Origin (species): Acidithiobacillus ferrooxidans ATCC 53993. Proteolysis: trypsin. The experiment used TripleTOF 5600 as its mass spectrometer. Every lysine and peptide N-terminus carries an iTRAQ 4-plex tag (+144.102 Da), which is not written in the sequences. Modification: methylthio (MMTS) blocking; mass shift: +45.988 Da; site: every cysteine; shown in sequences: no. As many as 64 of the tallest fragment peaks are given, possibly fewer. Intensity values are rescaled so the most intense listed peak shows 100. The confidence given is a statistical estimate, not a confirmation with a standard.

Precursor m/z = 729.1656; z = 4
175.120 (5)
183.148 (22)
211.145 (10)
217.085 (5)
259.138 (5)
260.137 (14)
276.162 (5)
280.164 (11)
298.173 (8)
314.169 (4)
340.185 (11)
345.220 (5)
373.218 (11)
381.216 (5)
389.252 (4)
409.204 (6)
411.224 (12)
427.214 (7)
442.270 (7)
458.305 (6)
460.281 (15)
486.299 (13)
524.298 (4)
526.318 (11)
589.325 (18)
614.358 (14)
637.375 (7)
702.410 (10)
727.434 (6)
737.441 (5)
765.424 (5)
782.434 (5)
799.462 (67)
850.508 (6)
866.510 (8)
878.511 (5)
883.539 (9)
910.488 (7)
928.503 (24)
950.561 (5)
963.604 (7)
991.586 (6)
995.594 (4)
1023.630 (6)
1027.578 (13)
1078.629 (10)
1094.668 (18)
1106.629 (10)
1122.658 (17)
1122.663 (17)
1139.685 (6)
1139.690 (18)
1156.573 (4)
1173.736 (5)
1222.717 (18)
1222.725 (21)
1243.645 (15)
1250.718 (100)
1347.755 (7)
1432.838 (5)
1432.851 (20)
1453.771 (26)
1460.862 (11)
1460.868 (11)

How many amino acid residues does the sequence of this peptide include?
Length: 25 residues.

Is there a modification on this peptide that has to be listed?
No.

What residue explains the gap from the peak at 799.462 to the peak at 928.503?
A gap of 129.041 fits glutamate (E), residue mass 129.043.

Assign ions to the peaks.
175.12 (y1), 183.15 (internal PI-CO), 211.15 (internal PI), 259.14 (y2-NH3), 260.14 (b1), 276.16 (y2), 280.16 (internal PLS-H2O), 298.17 (internal PLS), 314.17 (internal IEA), 340.19 (internal EPI), 345.22 (a2), 373.22 (b2), 389.25 (y3), 427.21 (internal PLSE), 442.27 (b6++), 458.31 (a3), 460.28 (y4), 486.30 (b3), 526.32 (b8++), 589.33 (y5), 614.36 (b4), 702.41 (y6), 727.43 (b5), 782.43 (y7-NH3), 799.46 (y7), 866.51 (b6-NH3), 883.54 (b6), 910.49 (y8-H2O), 928.50 (y8), 1027.58 (y9), 1094.67 (a9), 1106.63 (b19++), 1122.66 (b9), 1222.73 (a10), 1243.65 (y11), 1250.72 (b10), 1347.76 (b11), 1453.77 (y13), 1460.87 (b12)

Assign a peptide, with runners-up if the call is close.
DLLQLRPAAQPIPLSEVEPIEAITR
Confidence: 99%

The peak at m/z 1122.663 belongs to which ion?
For m/z 1122.663, the assignment is b9: the first 9 residues (DLLQLRPAA), charge 1+.

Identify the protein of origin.
Glutamate synthase large subunit (DN052_03995, A0A2W1KSB4), residues 830 to 854.